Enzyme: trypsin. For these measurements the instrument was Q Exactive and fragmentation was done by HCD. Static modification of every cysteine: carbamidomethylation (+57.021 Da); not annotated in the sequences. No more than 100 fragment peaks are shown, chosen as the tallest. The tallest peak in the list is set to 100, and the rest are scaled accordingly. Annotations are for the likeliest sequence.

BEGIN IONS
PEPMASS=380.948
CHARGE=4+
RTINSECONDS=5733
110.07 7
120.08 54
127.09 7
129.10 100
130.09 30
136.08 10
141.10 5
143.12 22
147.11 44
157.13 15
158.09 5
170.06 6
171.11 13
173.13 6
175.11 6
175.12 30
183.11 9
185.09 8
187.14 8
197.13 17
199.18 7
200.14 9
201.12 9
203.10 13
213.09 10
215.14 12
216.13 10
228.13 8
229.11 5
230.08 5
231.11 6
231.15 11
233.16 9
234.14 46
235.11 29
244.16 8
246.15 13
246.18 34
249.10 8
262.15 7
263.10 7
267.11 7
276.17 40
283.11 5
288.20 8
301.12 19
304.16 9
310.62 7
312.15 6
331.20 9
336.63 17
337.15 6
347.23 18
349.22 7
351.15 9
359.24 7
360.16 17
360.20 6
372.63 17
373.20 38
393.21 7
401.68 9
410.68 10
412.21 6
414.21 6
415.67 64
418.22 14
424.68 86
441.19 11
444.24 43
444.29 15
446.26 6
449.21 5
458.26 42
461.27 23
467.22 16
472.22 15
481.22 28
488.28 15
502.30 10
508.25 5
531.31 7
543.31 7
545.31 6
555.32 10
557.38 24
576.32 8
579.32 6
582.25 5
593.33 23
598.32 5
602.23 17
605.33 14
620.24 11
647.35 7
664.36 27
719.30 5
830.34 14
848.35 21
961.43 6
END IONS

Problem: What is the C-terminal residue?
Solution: K = lysine.

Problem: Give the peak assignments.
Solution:
* 147.11 = y1
* 234.14 = y2
* 347.23 = y3
* 461.27 = y4
* 267.11 = b2
* 620.24 = b5
* 310.62 = b5^2
* 719.30 = b6
* 360.16 = b6^2
* 848.35 = b7
* 424.68 = b7^2
* 961.43 = b8
* 481.22 = b8^2
* 129.10 = y1-H2O
* 130.09 = y1-NH3
* 216.13 = y2-H2O
* 444.24 = y4-NH3
* 543.31 = y5-NH3
* 249.10 = b2-H2O
* 602.23 = b5-H2O
* 351.15 = b6-H2O^2
* 830.34 = b7-H2O
* 415.67 = b7-H2O^2
* 472.22 = b8-H2O^2
* 110.07 = immonium H

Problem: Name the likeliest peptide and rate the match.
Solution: EHESHVEIVNLSK - 0.99